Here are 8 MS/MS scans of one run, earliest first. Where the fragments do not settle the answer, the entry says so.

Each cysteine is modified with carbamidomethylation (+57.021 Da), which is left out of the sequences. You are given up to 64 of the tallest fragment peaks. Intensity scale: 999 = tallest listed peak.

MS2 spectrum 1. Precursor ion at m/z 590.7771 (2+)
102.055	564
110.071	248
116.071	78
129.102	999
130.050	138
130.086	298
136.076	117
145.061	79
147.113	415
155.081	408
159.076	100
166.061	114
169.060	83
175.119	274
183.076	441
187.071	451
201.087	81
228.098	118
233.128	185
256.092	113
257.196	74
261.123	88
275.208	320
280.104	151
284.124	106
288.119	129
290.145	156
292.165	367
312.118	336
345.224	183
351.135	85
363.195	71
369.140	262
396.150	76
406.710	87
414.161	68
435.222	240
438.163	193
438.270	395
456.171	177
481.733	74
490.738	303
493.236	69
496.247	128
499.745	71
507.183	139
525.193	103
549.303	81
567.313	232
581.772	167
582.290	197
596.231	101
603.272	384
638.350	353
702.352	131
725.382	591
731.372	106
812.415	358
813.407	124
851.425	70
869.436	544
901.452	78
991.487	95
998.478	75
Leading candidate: EAE[Dehydrated]GSSAEYKK - 0.65; alternatively E[Dehydrated]AEGSSAEYKK - 0.25
Same sequence; the site is what is uncertain.
Observed mass: 1179.540 Da
Peak assignments, assuming the first: 129.102: y1-H2O; 725.382: y6; 102.055: a1; 869.436: y8; 183.076: b2-H2O; 147.113: y1; 438.270: y3; 292.165: int. YK; 812.415: y7; 638.350: y5; 312.118: b3; 275.208: y2; 490.738: y9²⁺; 130.086: y1-NH3; 369.140: b4; 435.222: y8²⁺; 567.313: y4; 438.163: b5-H2O; 456.171: b5; 581.772: precursor-H2O²⁺; 288.119: int. SAE; 136.076: imm(Y); 256.092: int. E[Dehydrated]GS; 284.124: a3; 525.193: b6-H2O; 596.231: b7-H2O; 159.076: int. SA; 406.710: y7²⁺; 169.060: int. E[Dehydrated]G; 201.087: b2; 549.303: y4-H2O; 145.061: int. GS; 257.196: y2-H2O; 481.733: y9-H2O²⁺; 363.195: y6²⁺; 851.425: y8-H2O

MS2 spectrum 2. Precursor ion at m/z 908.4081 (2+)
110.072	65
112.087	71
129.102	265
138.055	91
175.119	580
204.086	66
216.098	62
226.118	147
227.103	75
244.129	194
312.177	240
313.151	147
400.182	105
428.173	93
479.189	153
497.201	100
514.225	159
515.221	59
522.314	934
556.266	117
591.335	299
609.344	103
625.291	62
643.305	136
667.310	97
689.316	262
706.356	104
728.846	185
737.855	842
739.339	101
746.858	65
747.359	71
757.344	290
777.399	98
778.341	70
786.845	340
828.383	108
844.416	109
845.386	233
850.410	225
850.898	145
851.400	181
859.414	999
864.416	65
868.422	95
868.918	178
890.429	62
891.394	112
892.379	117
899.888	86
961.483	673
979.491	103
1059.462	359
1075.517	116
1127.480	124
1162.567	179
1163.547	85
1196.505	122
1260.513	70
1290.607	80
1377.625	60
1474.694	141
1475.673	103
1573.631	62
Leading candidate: KDPSGASNPSADS[Phospho]PLHR - 0.99
Monoisotopic mass: 1814.7949 Da; Precursor mass error: +3.7 ppm; Bond coverage: 8 of 16; Observed mass: 1814.802 Da; Order taken from the database: K1-D2, P3-A6, P9-D12, P14-L15
Peak assignments: 859.414: precursor-H3PO4²⁺; 522.314: y4; 737.855: y15-H3PO4²⁺; 961.483: y9-H3PO4; 175.119: y1; 1059.462: y9; 786.845: y15²⁺; 591.335: y5-H3PO4; 757.344: b8; 689.316: y5; 312.177: y2; 244.129: b2; 1162.567: y11-H3PO4; 514.225: int. PSGASN; 226.118: b2-H2O; 313.151: int. PSGA; 1474.694: y15-H3PO4; 643.305: b7; 1127.480: b12; 1196.505: b13-H3PO4; 556.266: b6; 1075.517: y10-H3PO4; 400.182: int. PSGAS; 706.356: y6-H3PO4; 739.339: b8-H2O; 777.399: y7-H3PO4; 899.888: precursor-NH3²⁺; 1290.607: y13-H3PO4; 227.103: b2-NH3; 112.087: imm(R-NH3); 778.341: y15-NH3²⁺; 110.072: imm(H); 864.416: y8-H3PO4; 216.098: int. SGA; 625.291: b7-H2O

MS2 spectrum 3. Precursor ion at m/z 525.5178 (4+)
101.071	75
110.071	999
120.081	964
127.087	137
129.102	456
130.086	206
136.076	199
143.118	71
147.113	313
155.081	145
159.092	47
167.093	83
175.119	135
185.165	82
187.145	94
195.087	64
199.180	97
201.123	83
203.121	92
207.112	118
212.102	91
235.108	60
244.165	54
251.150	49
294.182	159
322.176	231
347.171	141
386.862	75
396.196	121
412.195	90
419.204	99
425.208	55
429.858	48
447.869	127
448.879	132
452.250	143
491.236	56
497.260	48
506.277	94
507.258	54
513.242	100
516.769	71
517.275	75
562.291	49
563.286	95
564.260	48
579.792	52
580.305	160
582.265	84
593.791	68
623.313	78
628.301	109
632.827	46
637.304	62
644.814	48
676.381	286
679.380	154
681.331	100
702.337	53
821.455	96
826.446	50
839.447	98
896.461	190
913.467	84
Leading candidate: [Formyl]-FVHTSVHGVGHSFVQSAFK - 0.85
Monoisotopic mass: 2098.0385 Da; Precursor mass error: +1.7 ppm; Bond coverage: 9 of 18; Observed mass: 2098.042 Da; Order taken from the database: F1-H3, S5-H11, S16-A17
Peak assignments: 110.071: imm(H); 120.081: imm(F); 129.102: y1-H2O; 147.113: y1; 130.086: y1-NH3; 896.461: y8-NH3; 580.305: y5; 294.182: y2; 679.380: y6; 452.250: y4; 396.196: b11³⁺; 207.112: int. SF-CO; 628.301: b12-H2O²⁺; 681.331: b6-H2O; 513.242: b4; 563.286: y16³⁺; 412.195: b3; 582.265: b5-H2O; 913.467: y8; 167.093: int. HG-CO; 623.313: y12-H2O²⁺; 101.071: imm(Q); 517.275: y9-H2O²⁺ M+1; 516.769: y9-H2O²⁺; 593.791: b11²⁺; 195.087: int. HG; 637.304: b12²⁺; 235.108: int. SF; 425.208: b12³⁺; 507.258: b14³⁺; 826.446: y7; 562.291: y5-H2O

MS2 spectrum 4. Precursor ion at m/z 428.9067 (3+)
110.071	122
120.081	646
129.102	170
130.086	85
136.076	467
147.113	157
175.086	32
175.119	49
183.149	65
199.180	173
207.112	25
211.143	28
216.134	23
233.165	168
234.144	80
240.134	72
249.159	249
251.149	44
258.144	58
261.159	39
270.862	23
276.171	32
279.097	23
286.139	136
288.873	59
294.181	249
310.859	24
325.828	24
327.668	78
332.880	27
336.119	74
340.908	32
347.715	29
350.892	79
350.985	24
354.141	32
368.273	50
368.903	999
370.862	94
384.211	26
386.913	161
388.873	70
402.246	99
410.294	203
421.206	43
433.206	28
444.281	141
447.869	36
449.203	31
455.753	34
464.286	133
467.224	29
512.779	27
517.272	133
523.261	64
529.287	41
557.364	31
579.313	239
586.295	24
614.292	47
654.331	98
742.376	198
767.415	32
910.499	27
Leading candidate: FLASVLHN[Deamidated]GLGR - 0.80
Observed mass: 1283.698 Da
Peak assignments: 120.081: imm(F); 233.165: a2; 286.139: int. N[Deamidated]GL; 517.272: y5; 110.071: imm(H); 402.246: y4; 654.331: y6; 327.668: y6²⁺; 240.134: int. ASV-H2O; 258.144: int. ASV; 175.119: y1; 261.159: b2; 767.415: y7; 512.779: y10²⁺; 384.211: y7²⁺

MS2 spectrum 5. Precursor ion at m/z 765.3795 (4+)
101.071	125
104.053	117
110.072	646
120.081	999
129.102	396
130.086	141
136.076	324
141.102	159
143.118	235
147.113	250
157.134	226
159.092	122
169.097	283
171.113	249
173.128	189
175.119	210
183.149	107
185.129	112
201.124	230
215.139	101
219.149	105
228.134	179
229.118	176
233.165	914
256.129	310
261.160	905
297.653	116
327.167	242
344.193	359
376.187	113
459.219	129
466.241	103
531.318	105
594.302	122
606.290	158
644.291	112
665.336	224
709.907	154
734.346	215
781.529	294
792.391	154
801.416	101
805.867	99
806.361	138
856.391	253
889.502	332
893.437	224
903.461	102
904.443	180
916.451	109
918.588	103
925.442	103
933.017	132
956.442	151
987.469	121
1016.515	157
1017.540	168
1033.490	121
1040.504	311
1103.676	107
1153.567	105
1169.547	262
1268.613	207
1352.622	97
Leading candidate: AVLNFSASGSVISLTGSNPMHDASMWHLK with an M+1 precursor - 0.85
Monoisotopic mass: 3056.4848 Da; Bond coverage: 9 of 28; Observed mass: 3057.489 Da (M+1 peak); Order taken from the database: A1-V2, N4-I12, S13-L14, G16-N18, P19-H21, D22-A23, S24-L28
Peak assignments: 120.081: imm(F); 110.072: imm(H); 129.102: y1-H2O; 1169.547: y22-NH3²⁺; 856.391: y15²⁺; 147.113: y1; 171.113: b2; 143.118: a2; 1016.515: b11-NH3; 956.442: y17²⁺; 130.086: y1-NH3; 806.361: y14²⁺ M+1; 159.092: imm(W); 987.469: y8; 104.053: imm(M); 916.451: b10-H2O; 925.442: y26³⁺; 801.416: y6; 805.867: y14²⁺; 1352.622: y11

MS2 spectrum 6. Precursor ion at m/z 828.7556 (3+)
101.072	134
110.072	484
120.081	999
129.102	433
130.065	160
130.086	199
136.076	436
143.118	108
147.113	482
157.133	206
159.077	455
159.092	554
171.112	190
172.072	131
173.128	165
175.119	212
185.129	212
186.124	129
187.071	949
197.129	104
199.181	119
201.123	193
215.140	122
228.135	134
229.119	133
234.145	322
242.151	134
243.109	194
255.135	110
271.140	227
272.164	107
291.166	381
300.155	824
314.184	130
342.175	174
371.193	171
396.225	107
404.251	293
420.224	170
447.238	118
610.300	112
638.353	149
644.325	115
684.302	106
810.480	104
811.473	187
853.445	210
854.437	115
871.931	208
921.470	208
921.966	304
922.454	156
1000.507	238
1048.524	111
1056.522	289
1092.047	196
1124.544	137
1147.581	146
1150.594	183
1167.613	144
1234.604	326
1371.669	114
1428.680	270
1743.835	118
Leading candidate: DALAGNVVSNLGHSFFSQSFLGSK with an M+2 precursor - 0.99
Monoisotopic mass: 2481.2288 Da; Bond coverage: 16 of 23; Observed mass: 2483.245 Da (M+2 peak); Order taken from the database: D1-A2, G5-V7, S9-L11, S17-Q18, S19-F20
Peak assignments: 120.081: imm(F); 187.071: b2; 300.155: b3; 110.072: imm(H); 147.113: y1; 159.077: a2; 129.102: y1-H2O; 291.166: y3; 1234.604: y11; 234.145: y2; 921.966: y17²⁺ M+1; 404.251: y4; 1056.522: y20²⁺; 1428.680: y13; 1000.507: y9; 271.140: int. GNV; 185.129: int. AL; 853.445: y8; 921.470: y17²⁺; 871.931: y16²⁺; 157.133: int. AL-CO; 130.086: y1-NH3; 1092.047: y21²⁺; 243.109: int. AGN; 171.112: int. LG; 342.175: int. AGNV; 371.193: b4; 638.353: y6; 1147.581: y10; 228.135: int. NL; 101.072: imm(Q); 242.151: int. LAG; 172.072: int. GN; 1371.669: y12; 143.118: int. LG-CO; 272.164: a3

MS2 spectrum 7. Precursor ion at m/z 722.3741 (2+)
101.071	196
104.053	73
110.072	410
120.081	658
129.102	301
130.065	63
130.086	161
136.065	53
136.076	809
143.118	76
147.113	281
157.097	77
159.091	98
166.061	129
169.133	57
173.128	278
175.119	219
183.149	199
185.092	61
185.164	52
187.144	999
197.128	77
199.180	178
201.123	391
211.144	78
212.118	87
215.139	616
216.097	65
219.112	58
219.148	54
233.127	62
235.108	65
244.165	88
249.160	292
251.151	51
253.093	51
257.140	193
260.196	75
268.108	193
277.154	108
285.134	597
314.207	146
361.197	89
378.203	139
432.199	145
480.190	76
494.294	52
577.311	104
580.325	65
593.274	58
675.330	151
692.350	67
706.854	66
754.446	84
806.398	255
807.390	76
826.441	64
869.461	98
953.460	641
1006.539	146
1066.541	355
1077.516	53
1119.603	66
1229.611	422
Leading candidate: TLYLFNW[Dioxidation]IWR - 0.85
Monoisotopic mass: 1442.7347 Da; Precursor mass error: -0.7 ppm; Bond coverage: 7 of 9; Observed mass: 1442.734 Da; Order taken from the database: T1-L2, W7-I8
Peak assignments: 187.144: a2; 136.076: imm(Y); 120.081: imm(F); 953.460: y6; 215.139: b2; 1229.611: y8; 1066.541: y7; 249.160: int. LY-CO; 806.398: y5; 175.119: y1; 675.330: y4-NH3; 378.203: b3; 277.154: int. LY; 159.091: imm(W); 361.197: y2; 197.128: b2-H2O; 480.190: int. FNW[Dioxidation]; 692.350: y4; 593.274: int. LFNW[Dioxidation]

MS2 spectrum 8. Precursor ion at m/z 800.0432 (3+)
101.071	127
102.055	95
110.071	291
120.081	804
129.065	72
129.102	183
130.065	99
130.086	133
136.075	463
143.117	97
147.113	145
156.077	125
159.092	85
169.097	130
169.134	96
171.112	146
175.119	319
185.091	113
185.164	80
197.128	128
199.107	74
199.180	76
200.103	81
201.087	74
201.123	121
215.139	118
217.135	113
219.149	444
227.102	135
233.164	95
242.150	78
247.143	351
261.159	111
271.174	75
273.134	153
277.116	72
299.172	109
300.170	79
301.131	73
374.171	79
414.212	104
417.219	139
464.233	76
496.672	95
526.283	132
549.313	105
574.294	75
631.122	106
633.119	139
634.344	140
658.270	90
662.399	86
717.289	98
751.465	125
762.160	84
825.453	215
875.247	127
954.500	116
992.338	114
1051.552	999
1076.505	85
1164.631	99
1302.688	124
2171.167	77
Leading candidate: VFIMDSCDELIPEYLNFIR with an aluminium ion in place of three protons (+23.958 Da) (unlocalised) - 0.90
Observed mass: 2397.108 Da
Peak assignments: 1051.552: y8; 120.081: imm(F); 136.075: imm(Y); 219.149: a2; 247.143: b2; 175.119: y1; 825.453: y6; 227.102: int. PE; 526.283: y8²⁺; 954.500: y7; 992.338: b8; 261.159: int. FI; 549.313: y4; 1164.631: y9; 717.289: b6; 102.055: imm(E); 233.164: int. FI-CO; 662.399: y5; 271.174: y2-NH3; 199.107: int. PE-CO

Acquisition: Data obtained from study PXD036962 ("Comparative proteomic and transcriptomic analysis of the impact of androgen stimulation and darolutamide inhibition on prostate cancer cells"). This sample is of Homo sapiens origin. Recorded for this sample: strain: VCaP; material: prostate cancer cell line. Proteolysis: trypsin. MS instrument: Q Exactive Plus | fragmentation: HCD.